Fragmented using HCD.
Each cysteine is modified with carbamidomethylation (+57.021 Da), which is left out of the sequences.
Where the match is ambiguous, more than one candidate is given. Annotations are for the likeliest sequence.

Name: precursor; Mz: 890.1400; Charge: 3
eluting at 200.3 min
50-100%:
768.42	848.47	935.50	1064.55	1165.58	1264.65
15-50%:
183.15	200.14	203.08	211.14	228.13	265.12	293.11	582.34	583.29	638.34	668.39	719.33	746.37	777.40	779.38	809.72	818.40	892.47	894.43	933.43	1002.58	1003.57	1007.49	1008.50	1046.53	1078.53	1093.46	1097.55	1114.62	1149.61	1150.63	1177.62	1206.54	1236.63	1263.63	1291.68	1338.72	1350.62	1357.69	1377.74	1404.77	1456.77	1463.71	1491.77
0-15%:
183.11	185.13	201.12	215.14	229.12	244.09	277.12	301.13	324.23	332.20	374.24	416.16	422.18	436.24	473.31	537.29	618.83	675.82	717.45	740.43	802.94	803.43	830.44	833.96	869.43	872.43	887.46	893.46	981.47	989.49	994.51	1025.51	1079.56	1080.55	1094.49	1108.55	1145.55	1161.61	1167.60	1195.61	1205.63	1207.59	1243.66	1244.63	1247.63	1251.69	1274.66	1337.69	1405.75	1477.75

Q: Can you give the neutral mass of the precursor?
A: Take the m/z, subtract 1.00728, multiply what remains by 3, and you get 2667.398 Da.

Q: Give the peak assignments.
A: 436.24: y4; 537.29: y5; 638.34: y6; 848.47: y8; 935.50: y9; 1064.55: y10; 1177.62: y11; 1291.68: y12; 1404.77: y13; 185.13: b2; 332.20: b3; 582.34: b5; 768.42: b6; 994.51: b8; 1108.55: b9; 1165.58: b10; 583.29: b10++; 1264.65: b11; 1377.74: b12; 1491.77: b13; 802.94: b14++; 1046.53: y10-H2O; 1274.66: y12-NH3; 893.46: y17-H2O++; 1247.63: b11-NH3; 374.24: internal IFL

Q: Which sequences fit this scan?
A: AIFLHWPENGVLNLESPITTSTTK 0.99

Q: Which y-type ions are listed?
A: y4, y5, y6, y8, y9, y10, y11, y12 and y13.

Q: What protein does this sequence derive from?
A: Tissue alpha-L-fucosidase (FUCA1, P04066), residues 397 to 420.

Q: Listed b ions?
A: b2, b3, b5, b6, b8, b9, b10, b11, b12, b13 and b14.

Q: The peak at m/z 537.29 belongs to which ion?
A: m/z 537.29 is identified as y5, representing the last 5 residues (TSTTK), charge 1+.